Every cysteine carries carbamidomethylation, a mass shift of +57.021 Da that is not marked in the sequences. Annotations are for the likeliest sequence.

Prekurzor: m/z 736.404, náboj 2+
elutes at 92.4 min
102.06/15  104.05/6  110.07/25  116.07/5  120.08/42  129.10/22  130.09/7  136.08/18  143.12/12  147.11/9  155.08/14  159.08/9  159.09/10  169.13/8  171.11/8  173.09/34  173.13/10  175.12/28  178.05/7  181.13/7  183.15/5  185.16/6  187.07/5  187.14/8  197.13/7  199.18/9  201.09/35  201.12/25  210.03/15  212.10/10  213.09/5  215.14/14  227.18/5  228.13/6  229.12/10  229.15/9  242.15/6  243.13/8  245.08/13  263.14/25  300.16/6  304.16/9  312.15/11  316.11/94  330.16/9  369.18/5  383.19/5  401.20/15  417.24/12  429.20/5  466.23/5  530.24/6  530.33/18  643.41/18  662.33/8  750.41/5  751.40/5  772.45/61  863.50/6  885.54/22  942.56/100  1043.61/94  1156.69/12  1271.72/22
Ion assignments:
102.06  immonium E
143.12  internal GI-CO
159.08  internal TG
171.11  internal GI
173.09  a2
175.12  y1
187.14  internal LT-CO
197.13  internal LT-H2O
199.18  internal IL-CO
201.09  b2
201.12  internal DL-CO
215.14  internal LT
227.18  internal IL
229.12  internal DL
243.13  internal IE
245.08  internal ED
300.16  internal GIE
304.16  y2
312.15  internal DLT-H2O
316.11  b3
330.16  internal DLT
401.20  a4
417.24  y3
429.20  b4
530.24  b5
530.33  y4
643.41  y5
772.45  y6
885.54  y7
942.56  y8
1043.61  y9
1156.69  y10
1271.72  y11
Match: AEDLTGIEILLER
Probability: 0.99
Modified residues: none
Chemical formula: C64H110N16O23
Protein match: Spectrin alpha chain, erythrocytic 1 (SPTA1, P02549)
Residues: 1318-1330
Taxon: Homo sapiens
Residues the ladder does not order: A1-E2

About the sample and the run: The sample under study is from Homo sapiens. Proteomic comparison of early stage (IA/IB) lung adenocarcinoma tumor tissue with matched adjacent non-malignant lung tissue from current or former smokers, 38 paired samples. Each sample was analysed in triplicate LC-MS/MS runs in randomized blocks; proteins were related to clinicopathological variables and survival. Sample details: material: lung tissue; clinical group: adjacent non-malignant lung tissue; method: nanoLC-MS/MS, Q Exactive Plus, data-dependent, label-free. How were the ions fragmented? By HCD.